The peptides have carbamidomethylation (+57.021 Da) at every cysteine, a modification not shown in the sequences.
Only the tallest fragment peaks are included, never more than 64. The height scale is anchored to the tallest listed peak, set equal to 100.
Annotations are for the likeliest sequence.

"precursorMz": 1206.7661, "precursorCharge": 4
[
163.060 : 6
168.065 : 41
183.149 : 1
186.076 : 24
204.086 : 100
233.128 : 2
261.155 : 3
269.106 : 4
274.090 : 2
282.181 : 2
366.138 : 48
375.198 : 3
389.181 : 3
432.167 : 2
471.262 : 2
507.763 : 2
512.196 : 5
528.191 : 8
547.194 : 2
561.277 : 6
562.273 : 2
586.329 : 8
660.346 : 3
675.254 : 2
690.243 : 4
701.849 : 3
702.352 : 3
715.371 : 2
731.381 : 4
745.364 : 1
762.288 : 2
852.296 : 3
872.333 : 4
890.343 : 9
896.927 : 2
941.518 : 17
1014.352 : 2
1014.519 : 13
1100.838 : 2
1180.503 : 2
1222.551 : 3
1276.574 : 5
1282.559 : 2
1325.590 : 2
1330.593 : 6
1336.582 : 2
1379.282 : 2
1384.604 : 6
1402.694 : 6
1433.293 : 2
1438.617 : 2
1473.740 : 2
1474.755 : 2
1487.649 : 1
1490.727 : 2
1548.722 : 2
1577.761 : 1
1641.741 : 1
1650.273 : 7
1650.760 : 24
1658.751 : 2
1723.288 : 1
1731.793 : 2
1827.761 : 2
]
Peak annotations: 261.155: y3; 375.198: y4; 561.277: y5; 660.346: y6; 731.381: y7; 941.518: y9; 471.262: y9 2+; 1473.740: y14; 269.106: b2; 432.167: b3; 547.194: b4; 675.254: b5; 762.288: b6; 890.343: b7; 872.333: b7-H2O; 168.065: HexNAc-2H2O; 186.076: HexNAc-H2O; 204.086: HexNAc; 366.138: HexHexNAc; 512.196: HexHexNAcFuc; 528.191: Hex2HexNAc; 1548.722: Y0 2+; 1723.288: Y1+Fuc 2+; 282.181: internal PIA; 1474.755: y14 isotope
Best hit: MHYDQSQPPYYN[Glycan:HexNAc3Hex6Fuc1]VTAM[Oxidation]NVPIAVWNGGK
Reliability: fairly confident, 90%
Modified residues: an N-glycan of composition HexNAc3Hex6Fuc1 on N12 and oxidation on M16 | Calculated mass: 4823.0399 Da | Error: -1.0 ppm | Matched intensity: 67% | Bonds covered: 13 of 26

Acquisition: Protease used: trypsin. Method used for fragmentation: HCD.